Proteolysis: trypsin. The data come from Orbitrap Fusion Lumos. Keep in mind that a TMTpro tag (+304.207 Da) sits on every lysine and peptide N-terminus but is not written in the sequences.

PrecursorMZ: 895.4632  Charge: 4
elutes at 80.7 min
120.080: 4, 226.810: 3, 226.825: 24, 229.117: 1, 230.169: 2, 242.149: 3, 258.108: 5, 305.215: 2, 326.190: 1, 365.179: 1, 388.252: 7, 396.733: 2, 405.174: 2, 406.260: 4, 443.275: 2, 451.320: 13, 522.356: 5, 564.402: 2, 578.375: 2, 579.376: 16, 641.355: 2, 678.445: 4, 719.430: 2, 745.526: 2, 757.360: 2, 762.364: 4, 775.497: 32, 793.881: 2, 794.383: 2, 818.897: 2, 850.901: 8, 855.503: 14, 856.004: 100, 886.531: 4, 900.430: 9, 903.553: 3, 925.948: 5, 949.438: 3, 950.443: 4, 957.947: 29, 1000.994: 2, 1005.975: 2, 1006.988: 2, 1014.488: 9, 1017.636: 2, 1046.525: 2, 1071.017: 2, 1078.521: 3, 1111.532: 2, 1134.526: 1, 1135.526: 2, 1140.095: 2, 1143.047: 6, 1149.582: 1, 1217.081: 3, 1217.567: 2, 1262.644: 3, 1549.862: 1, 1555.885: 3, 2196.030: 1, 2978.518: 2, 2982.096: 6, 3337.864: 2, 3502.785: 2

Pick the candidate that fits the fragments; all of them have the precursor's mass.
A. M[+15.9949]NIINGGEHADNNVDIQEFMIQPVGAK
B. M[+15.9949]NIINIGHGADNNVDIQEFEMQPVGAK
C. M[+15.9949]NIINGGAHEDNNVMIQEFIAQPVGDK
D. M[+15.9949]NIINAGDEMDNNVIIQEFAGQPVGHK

The answer is A.

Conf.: 0.99
Fragment assignments:
m/z 775.497: y5
m/z 957.947: b15++
m/z 579.376: y3
m/z 451.320: y1
m/z 1014.488: b16++
m/z 900.430: b14++
m/z 850.901: b13++
m/z 388.252: y5++
m/z 1143.047: b18++
m/z 258.108: internal QE
m/z 522.356: y2
m/z 886.531: y6-NH3
m/z 678.445: y4
m/z 120.080: Imm-F
m/z 1078.521: b17++
m/z 949.438: b15-NH3++
m/z 242.149: internal IQ
m/z 903.553: y6
m/z 305.215: cleaved tag
m/z 794.383: b12++ 13C
m/z 1005.975: b16-NH3++
m/z 793.881: b12++
m/z 405.174: internal QEF
m/z 229.117: internal DI
m/z 1134.526: b18-NH3++
m/z 1149.582: b8